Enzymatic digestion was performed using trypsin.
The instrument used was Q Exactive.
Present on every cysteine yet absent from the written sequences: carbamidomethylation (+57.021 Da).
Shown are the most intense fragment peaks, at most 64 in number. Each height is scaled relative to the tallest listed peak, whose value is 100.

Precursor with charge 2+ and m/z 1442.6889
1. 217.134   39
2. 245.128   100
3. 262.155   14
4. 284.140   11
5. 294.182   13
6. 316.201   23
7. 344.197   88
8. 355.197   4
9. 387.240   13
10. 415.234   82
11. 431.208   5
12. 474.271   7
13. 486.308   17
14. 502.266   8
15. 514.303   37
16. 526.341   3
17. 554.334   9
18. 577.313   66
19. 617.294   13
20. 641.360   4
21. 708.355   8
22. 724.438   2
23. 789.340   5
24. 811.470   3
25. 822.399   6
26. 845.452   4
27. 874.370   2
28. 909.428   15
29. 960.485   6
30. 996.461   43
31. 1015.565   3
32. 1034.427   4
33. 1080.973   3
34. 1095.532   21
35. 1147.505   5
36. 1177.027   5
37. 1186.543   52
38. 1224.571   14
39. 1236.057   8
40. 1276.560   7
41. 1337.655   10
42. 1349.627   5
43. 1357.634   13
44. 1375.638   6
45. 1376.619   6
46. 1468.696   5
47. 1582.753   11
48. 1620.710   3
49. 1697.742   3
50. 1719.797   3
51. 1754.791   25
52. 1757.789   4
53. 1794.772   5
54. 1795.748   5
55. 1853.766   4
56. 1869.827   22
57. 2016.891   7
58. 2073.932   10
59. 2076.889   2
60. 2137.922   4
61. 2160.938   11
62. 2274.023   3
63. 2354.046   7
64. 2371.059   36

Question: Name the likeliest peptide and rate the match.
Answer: AVPFVPISGFN(deam)GDNMLEVSSNMPWFK
Conf.: 99%
Alternatives: none

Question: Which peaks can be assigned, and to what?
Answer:
* 294.182 = y2
* 577.313 = y4
* 708.355 = y5
* 822.399 = y6
* 909.428 = y7
* 996.461 = y8
* 1095.532 = y9
* 1224.571 = y10
* 1337.655 = y11
* 1468.696 = y12
* 1582.753 = y13
* 1754.791 = y15
* 1869.827 = y16
* 2016.891 = y17
* 2160.938 = y19
* 1080.973 = y19²⁺
* 2274.023 = y20
* 2371.059 = y21
* 1357.634 = y24²⁺
* 415.234 = b4
* 514.303 = b5
* 724.438 = b7
* 811.470 = b8
* 1015.565 = b10
* 2354.046 = y21-NH3
* 1177.027 = y21-H2O²⁺
* 387.240 = a4
* 486.308 = a5
* 217.134 = internal PF-CO
* 245.128 = internal PF
* 284.140 = internal PW
* 344.197 = internal VPF
* 355.197 = internal PISG
* 431.208 = internal PWF
* 502.266 = internal PISGF
* 554.334 = internal PFVPI
* 617.294 = internal PISGFN(deam)

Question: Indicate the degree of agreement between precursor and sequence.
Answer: theoretical_mz=1442.6879; error=+0.7 ppm.